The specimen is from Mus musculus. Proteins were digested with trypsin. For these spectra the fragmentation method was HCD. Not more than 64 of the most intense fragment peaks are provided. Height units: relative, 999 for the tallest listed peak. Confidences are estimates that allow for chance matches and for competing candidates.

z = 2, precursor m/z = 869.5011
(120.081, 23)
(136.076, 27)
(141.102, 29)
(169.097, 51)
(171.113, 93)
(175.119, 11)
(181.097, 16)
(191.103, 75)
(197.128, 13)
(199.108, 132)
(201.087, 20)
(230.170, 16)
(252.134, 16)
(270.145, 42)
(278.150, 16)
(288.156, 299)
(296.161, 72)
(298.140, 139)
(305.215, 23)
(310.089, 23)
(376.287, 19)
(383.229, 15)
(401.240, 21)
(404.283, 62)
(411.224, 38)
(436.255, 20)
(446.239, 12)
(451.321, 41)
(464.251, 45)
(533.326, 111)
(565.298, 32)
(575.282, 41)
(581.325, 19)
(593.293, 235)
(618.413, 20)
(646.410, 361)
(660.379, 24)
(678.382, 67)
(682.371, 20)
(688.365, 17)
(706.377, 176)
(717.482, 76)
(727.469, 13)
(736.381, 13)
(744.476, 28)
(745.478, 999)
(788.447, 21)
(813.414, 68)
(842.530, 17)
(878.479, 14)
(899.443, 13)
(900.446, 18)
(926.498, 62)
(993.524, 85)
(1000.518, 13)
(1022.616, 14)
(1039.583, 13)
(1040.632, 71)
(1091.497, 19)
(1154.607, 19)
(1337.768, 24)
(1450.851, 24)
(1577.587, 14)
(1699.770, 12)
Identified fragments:
| m/z | ion |
|---|---|
| 141.102 | int(PA-CO) |
| 169.097 | int(PA) |
| 171.113 | int(PT-CO) |
| 181.097 | int(PT-H2O) |
| 191.103 | y2 |
| 197.128 | int(VP) |
| 199.108 | int(PT) |
| 201.087 | int(AE) |
| 270.145 | y3-H2O |
| 278.150 | int(PPT-H2O) |
| 288.156 | y3 |
| 296.161 | int(PPT) |
| 298.140 | int(PAE) |
| 305.215 | intact tag |
| 376.287 | a1 |
| 383.229 | y4-H2O |
| 401.240 | y4 |
| 404.283 | b1 |
| 411.224 | int(PAEI) |
| 464.251 | int(PPTPA) |
| 533.326 | b2 |
| 593.293 | int(PPTPAE) |
| 618.413 | a3 |
| 646.410 | b3 |
| 717.482 | a4 |
| 727.469 | b4-H2O |
| 745.478 | b4 |
| 842.530 | b5 |
| 993.524 | y10 |
| 1022.616 | b7-H2O |
| 1040.632 | b7 |
| 1337.768 | b10 |
| 1450.851 | b11 |
What it could be:
1) (tmtpro)-VELVPPTPAEIPTA (almost certain, 99%)
Modified residues: a TMTpro tag on the N-terminus
Mass error: -0.5 ppm
Intensity explained: 78%
Cleavages seen: 9 of 13
Taxon: Mus musculus
Precursor neutral mass: 1736.988 Da
Cleavage: one end was not made by the enzyme